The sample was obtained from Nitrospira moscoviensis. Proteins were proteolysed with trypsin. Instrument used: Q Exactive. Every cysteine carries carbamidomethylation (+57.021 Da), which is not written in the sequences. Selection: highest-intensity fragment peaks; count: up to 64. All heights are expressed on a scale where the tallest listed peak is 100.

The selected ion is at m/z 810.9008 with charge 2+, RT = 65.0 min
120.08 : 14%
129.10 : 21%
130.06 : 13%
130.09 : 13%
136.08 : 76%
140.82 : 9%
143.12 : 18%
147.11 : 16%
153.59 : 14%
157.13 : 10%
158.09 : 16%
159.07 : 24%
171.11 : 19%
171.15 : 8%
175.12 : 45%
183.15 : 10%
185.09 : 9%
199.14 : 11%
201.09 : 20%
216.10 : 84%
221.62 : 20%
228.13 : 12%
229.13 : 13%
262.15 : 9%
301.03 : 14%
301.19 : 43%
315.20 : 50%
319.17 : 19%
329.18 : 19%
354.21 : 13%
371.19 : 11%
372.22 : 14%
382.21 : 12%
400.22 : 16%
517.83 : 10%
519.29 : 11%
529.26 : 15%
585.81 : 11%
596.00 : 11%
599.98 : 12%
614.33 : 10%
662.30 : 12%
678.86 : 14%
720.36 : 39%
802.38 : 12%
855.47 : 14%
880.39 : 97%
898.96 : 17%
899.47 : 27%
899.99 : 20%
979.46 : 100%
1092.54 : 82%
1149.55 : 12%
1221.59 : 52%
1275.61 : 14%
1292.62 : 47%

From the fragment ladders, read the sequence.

The 2+ precursor at m/z 810.9008 corresponds to a neutral mass of 1619.787 Da.

Series: y; read from: C-terminus; start: water plus a proton (19.018):
y1 175.12: +156.10 = R
y2 262.15: +87.03 = S
y3 319.17: +57.02 = G
y5 519.29: +200.12 = tentatively L/I + S, or T + V, order unknown
y7 720.36: +201.07 = tentatively N + S, order unknown
y8 880.39: +160.03 = C(+57.02)
y9 979.46: +99.07 = V
y10 1092.54: +113.08 = L/I
y11 1221.59: +129.05 = E
y12 1292.62: +71.03 = A
MH+ exceeds the last y ion by 328.17, corresponding to residues not identified by this step

Stepping through the b ions from the N-terminus, beginning from a proton (1.007):
b2 159.07: +158.06 = tentatively A + S, or G + T, order unknown
b3 216.10: +57.03 = G
b4 329.18: +113.08 = L/I
b5 400.22: +71.04 = A
b6 529.26: +129.04 = E

Partial sequence: [158.06 Da]GLAELVC[201.07 Da][200.12 Da]GSR. Read L as L or I.

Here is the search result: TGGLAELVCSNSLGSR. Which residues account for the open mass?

158.06: TG, 158.069 by calculation
201.07: SN, 201.075 by calculation
200.12: SL, 200.116 by calculation
The peptide's calculated mass is 1619.794 Da.

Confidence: confident, 99%
Assigned peaks:
internal GL-CO	143.12
y1-NH3	158.09
b2	159.07
internal GL	171.11
y1	175.12
internal AE	201.09
b3	216.10
internal GGL	228.13
y2	262.15
a4	301.19
y3	319.17
b4	329.18
internal GLAE	371.19
a5	372.22
b5-H2O	382.21
b5	400.22
y5	519.29
b6	529.26
y7	720.36
p-NH3²⁺	802.38
y8	880.39
y9	979.46
y10	1092.54
y11	1221.59
y12-NH3	1275.61
y12	1292.62